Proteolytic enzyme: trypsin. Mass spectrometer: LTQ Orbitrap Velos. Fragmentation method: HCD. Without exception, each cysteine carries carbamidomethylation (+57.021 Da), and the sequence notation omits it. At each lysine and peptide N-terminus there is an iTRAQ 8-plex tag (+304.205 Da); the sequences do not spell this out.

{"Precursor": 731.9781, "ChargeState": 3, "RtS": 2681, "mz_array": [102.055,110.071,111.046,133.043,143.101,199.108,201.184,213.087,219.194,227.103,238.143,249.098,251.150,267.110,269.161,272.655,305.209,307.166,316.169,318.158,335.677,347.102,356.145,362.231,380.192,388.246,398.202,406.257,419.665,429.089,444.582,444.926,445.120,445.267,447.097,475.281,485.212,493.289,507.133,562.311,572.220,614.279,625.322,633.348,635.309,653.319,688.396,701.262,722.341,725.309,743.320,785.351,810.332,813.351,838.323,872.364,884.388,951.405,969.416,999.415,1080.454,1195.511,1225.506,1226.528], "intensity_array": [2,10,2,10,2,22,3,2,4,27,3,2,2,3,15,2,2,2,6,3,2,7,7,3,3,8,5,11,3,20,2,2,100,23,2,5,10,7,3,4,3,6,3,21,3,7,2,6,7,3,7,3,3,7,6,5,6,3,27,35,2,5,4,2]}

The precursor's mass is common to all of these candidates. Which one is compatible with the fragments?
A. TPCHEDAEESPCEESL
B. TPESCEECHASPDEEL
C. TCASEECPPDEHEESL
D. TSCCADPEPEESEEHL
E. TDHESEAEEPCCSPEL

The answer is D.

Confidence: 99%
Annotation:
102.055 imm E
110.071 imm H
133.043 imm C(cam)
251.150 y_2-H2O
269.161 y_2
305.209 tag ion
347.102 internal CAD
356.145 internal EPE
380.192 y_3-H2O
398.202 y_3
406.257 b_1
475.281 b_2-H2O
485.212 y_8++
493.289 b_2
507.133 internal CCAD
572.220 internal PEESE
614.279 y_5
625.322 a_3
635.309 b_3-H2O
653.319 b_3
701.262 internal PEESEE
725.309 y_6-H2O
743.320 y_6
785.351 a_4
813.351 b_4
872.364 y_7
884.388 b_5
951.405 y_8-H2O
969.416 y_8
999.415 b_6
1080.454 y_9-H2O
1195.511 y_10
1225.506 b_8
1226.528 b_8 M+1